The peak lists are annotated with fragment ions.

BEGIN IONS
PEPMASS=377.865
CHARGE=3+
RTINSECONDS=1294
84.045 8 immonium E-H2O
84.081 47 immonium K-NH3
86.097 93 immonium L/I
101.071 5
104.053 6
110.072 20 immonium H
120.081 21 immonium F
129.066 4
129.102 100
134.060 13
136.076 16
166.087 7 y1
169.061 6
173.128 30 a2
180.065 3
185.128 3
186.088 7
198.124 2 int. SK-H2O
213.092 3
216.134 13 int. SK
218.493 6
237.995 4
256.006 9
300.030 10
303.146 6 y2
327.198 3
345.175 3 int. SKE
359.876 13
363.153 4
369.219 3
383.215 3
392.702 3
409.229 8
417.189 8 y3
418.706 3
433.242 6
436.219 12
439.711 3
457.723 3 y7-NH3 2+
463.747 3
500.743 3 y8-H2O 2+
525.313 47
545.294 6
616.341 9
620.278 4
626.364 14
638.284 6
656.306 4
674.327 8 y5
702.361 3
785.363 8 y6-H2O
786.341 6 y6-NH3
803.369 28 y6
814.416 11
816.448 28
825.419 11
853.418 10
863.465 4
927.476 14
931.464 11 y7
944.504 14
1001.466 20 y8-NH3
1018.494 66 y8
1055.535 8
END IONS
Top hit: LSKEEKNHF
Confidence: near certain, 99%
PTMs: none | Elemental formula: C50H78N14O16 | Monoisotopic mass: 1130.5720 Da | Protein match: 5,6-dihydroxyindole-2-carboxylic acid oxidase (TYRP1, P17643) | Location: 136-144 | Measured neutral mass: 1130.573 Da | Order not shown by the fragments: E5-K6

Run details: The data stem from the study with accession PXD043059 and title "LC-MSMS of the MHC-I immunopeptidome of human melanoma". Species sampled: Homo sapiens. Recorded for this sample: extract: MHC class I immunoprecipitated peptides. There was no protease digestion in this experiment. Acquisition instrument: orbitrap.